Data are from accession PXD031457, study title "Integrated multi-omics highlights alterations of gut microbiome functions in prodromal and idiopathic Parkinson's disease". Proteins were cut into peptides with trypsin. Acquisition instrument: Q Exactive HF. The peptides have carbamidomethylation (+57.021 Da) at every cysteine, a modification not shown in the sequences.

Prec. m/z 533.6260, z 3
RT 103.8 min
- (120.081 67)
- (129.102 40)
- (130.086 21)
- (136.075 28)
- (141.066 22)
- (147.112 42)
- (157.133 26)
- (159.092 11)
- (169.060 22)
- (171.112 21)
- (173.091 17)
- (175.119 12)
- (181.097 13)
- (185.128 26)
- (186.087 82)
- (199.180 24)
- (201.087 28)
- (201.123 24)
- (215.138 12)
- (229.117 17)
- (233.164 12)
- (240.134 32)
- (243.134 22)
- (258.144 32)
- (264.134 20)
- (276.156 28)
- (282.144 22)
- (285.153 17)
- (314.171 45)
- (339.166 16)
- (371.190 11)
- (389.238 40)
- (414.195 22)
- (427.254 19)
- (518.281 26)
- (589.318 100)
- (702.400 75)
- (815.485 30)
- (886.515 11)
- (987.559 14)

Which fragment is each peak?
147.112 -> y1+, 276.156 -> y2+, 389.238 -> y3+, 518.281 -> y4+, 589.318 -> y5+, 702.400 -> y6+, 815.485 -> y7+, 886.515 -> y8+, 987.559 -> y9+, 186.087 -> b2+, 285.153 -> b3+, 414.195 -> b4+, 129.102 -> y1-H2O+, 130.086 -> y1-NH3+, 258.144 -> y2-H2O+, 169.060 -> b2-NH3+, 157.133 -> int(AL-CO), 173.091 -> int(TA), 185.128 -> int(AL), 201.087 -> int(AE), 201.123 -> int(VE-CO), 215.138 -> int(EL-CO), 229.117 -> int(VE), 243.134 -> int(EL), 314.171 -> int(IAE), 371.190 -> int(PTTA), 427.254 -> int(LIAE)

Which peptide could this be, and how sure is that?
ANVEPTTALIAELEK
Confidence: 0.99
Other possibilities: nothing close

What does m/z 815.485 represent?
The peak at m/z 815.485 is the ion y7+, which here means the last 7 residues (LIAELEK), charge 1+.